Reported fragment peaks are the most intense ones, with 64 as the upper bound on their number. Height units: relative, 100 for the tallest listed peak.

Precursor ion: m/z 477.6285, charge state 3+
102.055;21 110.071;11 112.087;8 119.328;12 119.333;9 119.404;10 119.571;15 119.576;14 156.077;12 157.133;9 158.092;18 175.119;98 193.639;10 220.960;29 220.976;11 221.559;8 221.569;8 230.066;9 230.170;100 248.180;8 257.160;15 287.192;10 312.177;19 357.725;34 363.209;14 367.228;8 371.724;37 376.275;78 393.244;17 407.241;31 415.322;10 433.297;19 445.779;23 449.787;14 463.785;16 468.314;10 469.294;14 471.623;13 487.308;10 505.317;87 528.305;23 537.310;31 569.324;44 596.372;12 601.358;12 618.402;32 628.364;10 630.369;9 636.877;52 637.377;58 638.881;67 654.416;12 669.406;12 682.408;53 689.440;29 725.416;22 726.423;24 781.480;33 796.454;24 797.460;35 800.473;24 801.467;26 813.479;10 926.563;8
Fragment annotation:
- 376.275: y1 +K[+229.1629]
- 505.317: y2 +E
- 618.402: y3 +I
- 689.440: y4 +A
- 193.639: b1²⁺ +[+229.1629]-R
- 371.724: b4²⁺ +VQE
- 813.479: b5 +A
- 407.241: b5²⁺
- 926.563: b6 +I
- 463.785: b6²⁺
- 528.305: b7²⁺ +E
- 487.308: y2-H2O
- 800.473: y5-H2O
- 468.314: b2-NH3
- 596.372: b3-NH3
- 725.416: b4-NH3
- 363.209: b4-NH3²⁺
- 796.454: b5-NH3
- 471.623: prec-H2O³⁺
- 102.055: Imm-E
- 112.087: Imm-R-NH3
- 230.170: intact tag
Interpretation: [+229.1629]-RVQEAIEK[+229.1629]
Reliability: 0.99
Formula: C57[13C]8H113N15[15N]2O18
Bonds covered: 5 of 7
Protein match: histidine kinase (DQK91_03960, A0A6P1ZL53)
Protein positions: 133-140
Species: Oceanidesulfovibrio marinus
Neutral mass: 1429.864 Da

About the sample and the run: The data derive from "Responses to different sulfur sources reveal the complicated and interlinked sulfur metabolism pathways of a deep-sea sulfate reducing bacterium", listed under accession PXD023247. Source species: Oceanidesulfovibrio marinus. Sample details: run type: fraction series; strain: CS1; material: cells. Digestion enzyme: trypsin. Recorded with HCD fragmentation (instrument: Q Exactive Plus).